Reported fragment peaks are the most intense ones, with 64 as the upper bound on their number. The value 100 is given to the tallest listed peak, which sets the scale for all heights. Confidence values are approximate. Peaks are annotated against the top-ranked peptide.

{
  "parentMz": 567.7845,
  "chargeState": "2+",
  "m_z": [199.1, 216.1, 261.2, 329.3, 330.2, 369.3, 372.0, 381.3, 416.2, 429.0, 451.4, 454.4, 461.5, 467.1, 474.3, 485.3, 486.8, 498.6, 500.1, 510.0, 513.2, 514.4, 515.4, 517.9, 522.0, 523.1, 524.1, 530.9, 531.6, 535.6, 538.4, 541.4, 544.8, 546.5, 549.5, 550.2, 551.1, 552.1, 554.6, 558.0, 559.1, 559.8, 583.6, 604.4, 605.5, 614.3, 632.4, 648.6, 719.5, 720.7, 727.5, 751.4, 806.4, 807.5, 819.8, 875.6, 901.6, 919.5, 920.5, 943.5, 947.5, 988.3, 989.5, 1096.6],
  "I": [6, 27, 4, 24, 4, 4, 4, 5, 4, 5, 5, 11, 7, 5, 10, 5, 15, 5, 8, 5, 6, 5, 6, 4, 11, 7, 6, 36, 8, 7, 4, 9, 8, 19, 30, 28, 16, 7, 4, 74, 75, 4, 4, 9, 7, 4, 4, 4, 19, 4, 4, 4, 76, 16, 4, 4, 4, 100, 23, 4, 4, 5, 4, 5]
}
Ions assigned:
mz,ion
261.2,y2 +NK
604.4,y5 +TLE
719.5,y6 +D
806.4,y7 +S
919.5,y8 +L
216.1,b2 +SQ
329.3,b3 +L
416.2,b4 +S
632.4,b6 +DT
485.3,y4-18
901.6,y8-18
199.1,b2-17
513.2,b5-18
614.3,b6-18
727.5,b7-18
559.1,prec-18(2+)
807.5,y7 iso1
920.5,y8 iso1
Candidates:
#1 SQLSDTLENK [0.99]
Modifications: none | Formula: C46H79N13O20 | Mass error: -1.7 ppm

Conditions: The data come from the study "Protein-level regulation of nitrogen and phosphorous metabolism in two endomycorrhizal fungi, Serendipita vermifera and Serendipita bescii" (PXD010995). The sample derives from Serendipita vermifera MAFF 305830. Recorded for this sample: method: 2D LC-MS/MS, LTQ Orbitrap. Digestion enzyme: trypsin. Fragment m/z values are accurate only to about 0.5.